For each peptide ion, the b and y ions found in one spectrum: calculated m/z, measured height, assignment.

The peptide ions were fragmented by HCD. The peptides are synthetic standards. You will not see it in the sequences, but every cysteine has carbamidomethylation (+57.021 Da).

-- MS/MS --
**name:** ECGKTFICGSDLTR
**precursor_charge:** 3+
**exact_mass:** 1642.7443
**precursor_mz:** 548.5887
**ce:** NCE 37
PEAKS
175.119 = 28% [y1]
276.167 = 15% [y2]
290.081 = 5% [b2]
296.158 = 1% [y5 2+]
389.251 = 55% [y3]
404.685 = 5% [y7 2+]
475.197 = 2% [b4]
504.278 = 25% [y4]
576.245 = 4% [b5]
591.310 = 25% [y5]
648.331 = 100% [y6]
649.332 = 22% [y11 2+]
677.843 = 2% [y12 2+]
723.313 = 6% [b6]
808.362 = 83% [y7]
836.397 = 1% [b7]
921.446 = 12% [y8]
1068.514 = 7% [y9]
1169.562 = 7% [y10]

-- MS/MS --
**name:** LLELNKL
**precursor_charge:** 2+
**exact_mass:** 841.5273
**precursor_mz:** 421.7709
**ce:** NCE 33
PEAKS
132.102 = 7% [y1]
227.175 = 58% [b2]
260.197 = 72% [y2]
356.218 = 28% [b3]
365.229 = 2% [y6 2+]
374.240 = 65% [y3]
469.302 = 5% [b4]
487.324 = 44% [y4]
616.366 = 100% [y5]
711.440 = 4% [b6]
729.451 = 60% [y6]

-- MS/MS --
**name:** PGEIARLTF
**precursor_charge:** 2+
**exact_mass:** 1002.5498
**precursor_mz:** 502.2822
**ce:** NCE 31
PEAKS
155.081 = 29% [b2]
166.086 = 9% [y1]
267.134 = 7% [y2]
284.124 = 33% [b3]
312.677 = 7% [b6 2+]
369.219 = 12% [b7 2+]
397.208 = 4% [b4]
419.743 = 13% [b8 2+]
468.245 = 2% [b5]
536.319 = 7% [y4]
607.356 = 37% [y5]
624.346 = 2% [b6]
720.440 = 33% [y6]
737.430 = 3% [b7]
838.478 = 4% [b8]
849.483 = 31% [y7]
906.504 = 100% [y8]

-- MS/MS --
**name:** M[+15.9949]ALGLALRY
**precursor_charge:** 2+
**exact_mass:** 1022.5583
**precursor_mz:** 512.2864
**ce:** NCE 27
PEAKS
182.081 = 3% [y1]
219.080 = 42% [b2]
332.164 = 41% [b3]
338.182 = 5% [y2]
389.185 = 6% [b4]
403.250 = 2% [y7 2+]
421.749 = 5% [b8 2+]
451.266 = 9% [y3]
502.269 = 3% [b5]
522.303 = 28% [y4]
573.307 = 2% [b6]
635.388 = 13% [y5]
692.409 = 100% [y6]
805.493 = 51% [y7]
876.530 = 10% [y8]

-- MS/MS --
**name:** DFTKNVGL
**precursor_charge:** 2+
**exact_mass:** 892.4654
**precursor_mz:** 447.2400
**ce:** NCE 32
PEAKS
132.102 = 96% [y1]
189.123 = 71% [y2]
263.103 = 36% [b2]
288.192 = 6% [y3]
353.182 = 4% [b6 2+]
364.150 = 9% [b3]
402.235 = 13% [y4]
492.245 = 7% [b4]
530.330 = 42% [y5]
606.288 = 39% [b5]
631.377 = 100% [y6]
705.357 = 9% [b6]
762.378 = 10% [b7]

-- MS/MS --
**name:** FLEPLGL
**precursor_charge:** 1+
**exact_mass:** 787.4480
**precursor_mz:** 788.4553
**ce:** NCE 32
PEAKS
189.123 = 3% [y2]
261.160 = 17% [b2]
302.207 = 12% [y3]
390.202 = 5% [b3]
399.260 = 100% [y4]
487.255 = 6% [b4]
528.303 = 8% [y5]
600.339 = 3% [b5]
657.361 = 3% [b6]

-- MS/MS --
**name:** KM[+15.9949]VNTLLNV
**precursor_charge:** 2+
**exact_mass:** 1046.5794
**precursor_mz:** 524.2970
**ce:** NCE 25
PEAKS
118.086 = 11% [y1]
232.129 = 90% [y2]
276.138 = 2% [b2]
295.652 = 2% [b5 2+]
345.213 = 18% [y3]
352.194 = 27% [b6 2+]
375.206 = 7% [b3]
408.736 = 28% [b7 2+]
458.297 = 2% [y4]
465.758 = 17% [b8 2+]
489.249 = 3% [b4]
559.345 = 1% [y5]
590.297 = 22% [b5]
703.381 = 76% [b6]
816.465 = 100% [b7]
930.508 = 22% [b8]

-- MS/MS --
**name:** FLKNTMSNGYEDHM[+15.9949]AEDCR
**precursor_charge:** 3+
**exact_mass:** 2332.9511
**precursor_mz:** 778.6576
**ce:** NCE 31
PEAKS
175.119 = 9% [y1]
261.160 = 13% [b2]
335.150 = 100% [y2]
389.255 = 3% [b3]
450.177 = 12% [y3]
467.679 = 15% [y7 2+]
503.298 = 15% [b4]
579.219 = 5% [y4]
650.256 = 28% [y5]
699.756 = 10% [y11 2+]
797.292 = 10% [y6]
800.294 = 18% [y13 2+]
865.814 = 17% [y14 2+]
916.338 = 22% [y15 2+]
934.351 = 15% [y7]
973.359 = 38% [y16 2+]
1037.407 = 20% [y17 2+]
1049.378 = 5% [y8]

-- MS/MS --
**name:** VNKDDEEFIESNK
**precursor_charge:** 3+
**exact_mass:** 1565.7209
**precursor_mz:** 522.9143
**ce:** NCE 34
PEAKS
147.113 = 19% [y1]
214.119 = 7% [b2]
261.156 = 36% [y2]
295.661 = 5% [y5 2+]
342.214 = 3% [b3]
348.188 = 62% [y3]
369.195 = 3% [y6 2+]
415.680 = 3% [b7 2+]
457.241 = 5% [b4]
477.230 = 100% [y4]
572.267 = 9% [b5]
590.314 = 71% [y5]
677.312 = 6% [y11 2+]
701.310 = 14% [b6]
734.334 = 5% [y12 2+]
737.383 = 35% [y6]
830.353 = 26% [b7]
866.425 = 6% [y7]
977.421 = 12% [b8]
995.468 = 2% [y8]
1110.495 = 4% [y9]
1225.522 = 8% [y10]

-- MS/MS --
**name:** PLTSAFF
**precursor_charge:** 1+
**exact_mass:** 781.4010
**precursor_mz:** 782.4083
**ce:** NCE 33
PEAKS
211.144 = 91% [b2]
312.192 = 100% [b3]
313.155 = 35% [y2]
399.224 = 43% [b4]
470.261 = 73% [b5]
617.329 = 24% [b6]

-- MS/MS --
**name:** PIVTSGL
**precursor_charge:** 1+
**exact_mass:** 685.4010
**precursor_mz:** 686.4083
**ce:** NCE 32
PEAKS
189.123 = 6% [y2]
211.144 = 100% [b2]
276.155 = 17% [y3]
310.213 = 55% [b3]
377.203 = 12% [y4]
411.260 = 17% [b4]
476.271 = 9% [y5]
498.292 = 7% [b5]
555.314 = 4% [b6]

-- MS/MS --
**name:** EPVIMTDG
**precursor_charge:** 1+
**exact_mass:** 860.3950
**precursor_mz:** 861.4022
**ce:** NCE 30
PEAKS
227.103 = 22% [b2]
292.114 = 71% [y3]
326.171 = 100% [b3]
423.154 = 29% [y4]
439.255 = 98% [b4]
536.238 = 22% [y5]
570.296 = 43% [b5]